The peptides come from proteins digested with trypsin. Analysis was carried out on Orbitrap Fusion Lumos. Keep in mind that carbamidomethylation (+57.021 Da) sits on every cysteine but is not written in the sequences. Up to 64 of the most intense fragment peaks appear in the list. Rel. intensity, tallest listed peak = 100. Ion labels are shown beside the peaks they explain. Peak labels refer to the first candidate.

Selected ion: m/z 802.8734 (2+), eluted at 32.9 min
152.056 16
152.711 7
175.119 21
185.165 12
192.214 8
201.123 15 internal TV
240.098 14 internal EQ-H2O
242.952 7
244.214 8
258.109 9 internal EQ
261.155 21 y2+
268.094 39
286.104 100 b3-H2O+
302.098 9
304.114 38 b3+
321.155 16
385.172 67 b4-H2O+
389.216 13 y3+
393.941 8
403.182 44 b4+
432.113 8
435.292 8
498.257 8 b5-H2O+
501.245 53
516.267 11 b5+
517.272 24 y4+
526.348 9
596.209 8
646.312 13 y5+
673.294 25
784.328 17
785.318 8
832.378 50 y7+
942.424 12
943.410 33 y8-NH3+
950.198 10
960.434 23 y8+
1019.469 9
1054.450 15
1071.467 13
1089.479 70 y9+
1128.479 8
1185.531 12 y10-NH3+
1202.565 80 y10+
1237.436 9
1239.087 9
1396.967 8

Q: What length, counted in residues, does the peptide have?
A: 14 residues.

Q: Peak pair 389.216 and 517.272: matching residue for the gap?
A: A gap of 128.056 fits glutamine (Q), residue mass 128.059.

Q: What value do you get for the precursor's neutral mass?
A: 1603.732 Da, where the mass equals 2 times (m/z − 1.00728).

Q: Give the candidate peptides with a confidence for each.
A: {"DSTVIEQGEEQQNK": "99%"}

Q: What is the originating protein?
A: MIT domain protein (EHI_093860, C4LYH7), residues 195 to 208.